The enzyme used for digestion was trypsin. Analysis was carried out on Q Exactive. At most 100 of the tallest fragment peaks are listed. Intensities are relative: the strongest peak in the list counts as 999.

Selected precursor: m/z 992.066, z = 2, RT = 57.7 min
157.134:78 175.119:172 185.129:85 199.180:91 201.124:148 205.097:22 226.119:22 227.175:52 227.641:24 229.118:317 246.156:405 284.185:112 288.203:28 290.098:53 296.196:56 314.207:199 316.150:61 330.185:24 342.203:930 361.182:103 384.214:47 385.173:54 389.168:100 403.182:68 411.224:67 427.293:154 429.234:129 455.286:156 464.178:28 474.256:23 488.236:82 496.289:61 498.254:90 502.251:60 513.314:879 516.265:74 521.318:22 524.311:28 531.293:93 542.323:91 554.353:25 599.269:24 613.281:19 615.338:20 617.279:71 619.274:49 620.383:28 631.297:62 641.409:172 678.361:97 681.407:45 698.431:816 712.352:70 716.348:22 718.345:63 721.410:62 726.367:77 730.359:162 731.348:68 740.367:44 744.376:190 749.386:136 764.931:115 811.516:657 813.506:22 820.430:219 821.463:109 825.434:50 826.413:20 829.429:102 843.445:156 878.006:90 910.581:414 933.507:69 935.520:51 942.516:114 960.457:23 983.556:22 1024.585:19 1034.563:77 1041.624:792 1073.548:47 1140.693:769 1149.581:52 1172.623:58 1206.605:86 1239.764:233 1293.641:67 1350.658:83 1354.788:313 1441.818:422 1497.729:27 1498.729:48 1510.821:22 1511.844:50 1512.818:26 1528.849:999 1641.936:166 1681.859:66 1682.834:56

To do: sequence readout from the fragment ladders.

The precursor ion at m/z 992.066 carries charge 2+, so its neutral mass is 1982.117 Da.

Start at 19.018 (water plus a proton) and follow the y series from the C-terminus:
y1 175.119: +156.101 = R
y2 288.203: +113.084 = L/I
y4 513.314: +225.111 = tentatively P + Q, order unknown
y5 641.409: +128.095 = K
y6 698.431: +57.022 = G
y7 811.516: +113.085 = L/I
y8 910.581: +99.065 = V
y9 1041.624: +131.043 = M
y10 1140.693: +99.069 = V
y11 1239.764: +99.071 = V
y12 1354.788: +115.024 = D
y13 1441.818: +87.030 = S
y14 1528.849: +87.031 = S
y15 1641.936: +113.087 = L/I
MH+ exceeds the last y ion by 341.19, corresponding to a stretch of undetermined residues

b series, read from the N-terminus, beginning at a proton (1.007):
b2 229.118: +228.111 = tentatively D + L/I, or E + V, or M + P, order unknown
b3 342.203: +113.085 = L/I
b4 455.286: +113.083 = L/I
b5 542.323: +87.037 = S
b7 744.376: +202.053 = tentatively D + S, order unknown
b8 843.445: +99.069 = V
b9 942.516: +99.071 = V
b10 1073.548: +131.032 = M
b11 1172.623: +99.075 = V

Result: [gap 228.111]LLSSDVVMVLGK[gap 225.111]LR, incomplete where a mass is shown. Any L could be I.

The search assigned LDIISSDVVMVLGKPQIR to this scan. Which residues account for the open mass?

228.111 Da is LD, whose residues add up to 228.111.
225.111 Da is PQ, whose residues add up to 225.111.
Total: 1982.123 Da calculated, 1982.117 Da from the precursor.

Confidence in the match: 99%
Fragment ions:
| m/z | ion |
|---|---|
| 175.119 | y1 |
| 199.180 | int(II-CO) |
| 201.124 | a2 |
| 226.119 | int(PQ) |
| 227.175 | int(II) |
| 229.118 | b2 |
| 288.203 | y2 |
| 290.098 | int(SSD) |
| 314.207 | a3 |
| 330.185 | int(VVM) |
| 342.203 | b3 |
| 389.168 | int(SSDV) |
| 403.182 | int(ISSD) |
| 427.293 | a4 |
| 429.234 | int(DIIS) |
| 455.286 | b4 |
| 496.289 | y4-NH3 |
| 513.314 | y4 |
| 521.318 | y9 2+ |
| 524.311 | b5-H2O |
| 542.323 | b5 |
| 620.383 | y11 2+ |
| 641.409 | y5 |
| 681.407 | y6-NH3 |
| 698.431 | y6 |
| 721.410 | y13 2+ |
| 726.367 | b7-H2O |
| 744.376 | b7 |
| 764.931 | y14 2+ |
| 811.516 | y7 |
| 825.434 | b8-H2O |
| 843.445 | b8 |
| 878.006 | y16 2+ |
| 910.581 | y8 |
| 935.520 | y17 2+ |
| 942.516 | b9 |
| 983.556 | precursor-NH3 2+ |
| 1041.624 | y9 |
| 1073.548 | b10 |
| 1140.693 | y10 |
| 1172.623 | b11 |
| 1239.764 | y11 |
| 1354.788 | y12 |
| 1441.818 | y13 |
| 1528.849 | y14 |
| 1641.936 | y15 |